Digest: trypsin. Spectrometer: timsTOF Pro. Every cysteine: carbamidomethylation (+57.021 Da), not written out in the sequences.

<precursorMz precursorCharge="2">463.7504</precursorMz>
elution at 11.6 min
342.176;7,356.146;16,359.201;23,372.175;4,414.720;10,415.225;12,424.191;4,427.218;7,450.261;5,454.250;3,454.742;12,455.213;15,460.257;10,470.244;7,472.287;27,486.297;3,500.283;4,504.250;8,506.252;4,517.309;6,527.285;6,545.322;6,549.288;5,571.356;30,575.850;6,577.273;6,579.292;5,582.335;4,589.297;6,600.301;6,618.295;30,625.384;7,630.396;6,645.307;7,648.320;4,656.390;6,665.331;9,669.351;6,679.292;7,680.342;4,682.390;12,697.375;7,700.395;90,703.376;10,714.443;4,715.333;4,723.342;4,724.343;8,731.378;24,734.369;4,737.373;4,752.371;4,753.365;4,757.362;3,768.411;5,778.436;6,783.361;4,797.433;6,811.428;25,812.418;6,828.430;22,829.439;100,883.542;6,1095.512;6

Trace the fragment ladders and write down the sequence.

The precursor, m/z 463.7504 with charge state 2+, has neutral mass 925.486 Da.

y ladder (C-terminus first), start = water + proton (19.018):
y 359.201: +340.183 = a stretch of undetermined residues
y 472.287: +113.086 = L/I
y 571.356: +99.069 = V
y 700.395: +129.039 = E
y 829.439: +129.044 = E
From the last y ion up to MH+: 97.05 = P

b ladder, read from the N-terminal end, beginning with a proton (1.007):
b 356.146: +355.139 = a stretch of undetermined residues
b 455.213: +99.067 = V
b 752.371: +297.158 = a stretch of undetermined residues
Taking water and the last b ion from MH+ leaves 156.11 = R

Across the two ladders, b 752.371 to the complement of y 359.201: 184.07 = perhaps P + S (order unknown)

Partial sequence: PEEVL<gap 184.07>R. I and L are not distinguished.

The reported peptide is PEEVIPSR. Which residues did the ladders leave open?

Gap 184.07 -> PS (184.085)
The whole peptide comes to 925.487 Da, against 925.486 measured.

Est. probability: 0.99
Fragment matches: 359.201 = y3; 472.287 = y4; 571.356 = y5; 700.395 = y6; 829.439 = y7; 415.225 = y7^2; 356.146 = b3; 455.213 = b4; 752.371 = b7; 342.176 = y3-NH3; 682.390 = y6-H2O; 811.428 = y7-H2O; 812.418 = y7-NH3; 734.369 = b7-H2O; 427.218 = a4; 454.742 = precursor-H2O^2